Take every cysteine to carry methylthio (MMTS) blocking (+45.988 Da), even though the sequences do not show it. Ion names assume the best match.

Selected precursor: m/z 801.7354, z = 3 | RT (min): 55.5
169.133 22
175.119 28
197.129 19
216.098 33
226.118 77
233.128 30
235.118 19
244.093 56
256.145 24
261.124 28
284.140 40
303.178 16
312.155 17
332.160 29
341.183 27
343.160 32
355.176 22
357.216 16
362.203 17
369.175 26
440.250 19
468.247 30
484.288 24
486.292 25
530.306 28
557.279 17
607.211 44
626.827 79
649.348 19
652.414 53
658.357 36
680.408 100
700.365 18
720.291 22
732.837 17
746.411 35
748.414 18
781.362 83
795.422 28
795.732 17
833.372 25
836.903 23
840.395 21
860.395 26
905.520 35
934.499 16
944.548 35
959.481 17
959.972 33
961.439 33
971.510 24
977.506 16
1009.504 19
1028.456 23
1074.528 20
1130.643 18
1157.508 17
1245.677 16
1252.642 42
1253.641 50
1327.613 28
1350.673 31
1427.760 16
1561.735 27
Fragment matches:
m/z 175.119: y1
m/z 557.279: y5
m/z 840.395: y8
m/z 1028.456: y10
m/z 1157.508: y11
m/z 1327.613: y13
m/z 732.837: y14^2+
m/z 1561.735: y15
m/z 781.362: y15^2+
m/z 959.972: y18^2+
m/z 1009.504: y19^2+
m/z 216.098: b2
m/z 369.175: b4-NH3
m/z 468.247: b5-NH3
m/z 795.732: parent-H2O^3+
m/z 357.216: internal SGLV
Suggested sequence: QSGLVMLLPHGLEGMGPEHSSAR
Assignment confidence: secure
Modifications: none; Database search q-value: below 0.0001; Protein match: 2-oxoglutarate dehydrogenase complex component E1 (LOC103513217, A0A3Q0J1F0); Protein positions: 781-803; Species: Diaphorina citri

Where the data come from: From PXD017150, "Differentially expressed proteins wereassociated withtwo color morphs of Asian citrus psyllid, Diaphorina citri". Sample source (organism): Diaphorina citri. Protease used: trypsin. MS used: Q Exactive.